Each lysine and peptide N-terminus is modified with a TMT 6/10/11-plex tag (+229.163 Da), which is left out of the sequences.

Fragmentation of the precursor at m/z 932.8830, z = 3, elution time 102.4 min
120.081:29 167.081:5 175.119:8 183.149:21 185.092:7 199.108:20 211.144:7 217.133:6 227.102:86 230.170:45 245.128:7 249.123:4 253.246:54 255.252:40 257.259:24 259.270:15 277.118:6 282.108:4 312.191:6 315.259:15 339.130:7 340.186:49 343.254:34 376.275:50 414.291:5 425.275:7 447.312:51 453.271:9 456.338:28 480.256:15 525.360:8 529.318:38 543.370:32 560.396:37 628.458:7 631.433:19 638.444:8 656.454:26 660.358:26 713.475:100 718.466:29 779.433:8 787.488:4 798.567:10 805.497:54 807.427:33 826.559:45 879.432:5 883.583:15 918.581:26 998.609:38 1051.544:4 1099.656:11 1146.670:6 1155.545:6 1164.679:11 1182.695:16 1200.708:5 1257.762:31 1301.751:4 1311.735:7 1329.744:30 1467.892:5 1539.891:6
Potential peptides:
1. IISLGIGDTTEPIPEIISSALAK (firm)
Chemical formula: C121[13C]8H220N26[15N]2O39 | Calculated mass: 2795.6302 Da | Precursor error: -1.1 ppm | Share of listed intensity explained: 72% | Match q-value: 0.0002 | Protein's organism: Pisum sativum
Identified fragments: 183.149 is int PI-CO, 199.108 is int EP-CO, 211.144 is int PI, 227.102 is int EP, 230.170 is tag ion, 315.259 is a1+, 340.186 is int EPI, 343.254 is b1+, 376.275 is y1+, 447.312 is y2+, 453.271 is int IPEI, 456.338 is b2+, 525.360 is b3-H2O+, 543.370 is b3+, 560.396 is y3+, 628.458 is a4+, 631.433 is y4+, 638.444 is b4-H2O+, 656.454 is b4+, 713.475 is b5+, 718.466 is y5+, 787.488 is y6-H2O+, 798.567 is a6+, 805.497 is y6+, 826.559 is b6+, 883.583 is b7+, 918.581 is y7+, 998.609 is b8+, 1099.656 is b9+, 1182.695 is b10-H2O+, 1200.708 is b10+, 1257.762 is y10+, 1301.751 is a11+, 1311.735 is b11-H2O+, 1329.744 is b11+, 1467.892 is y12+, 1539.891 is b13+

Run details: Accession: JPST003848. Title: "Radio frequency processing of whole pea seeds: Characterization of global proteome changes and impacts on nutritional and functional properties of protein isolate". The sample comes from Lathyrus oleraceus subsp. oleraceus. The sample: material: seed protein isolate. Digestion: trypsin. Instrument: Q Exactive.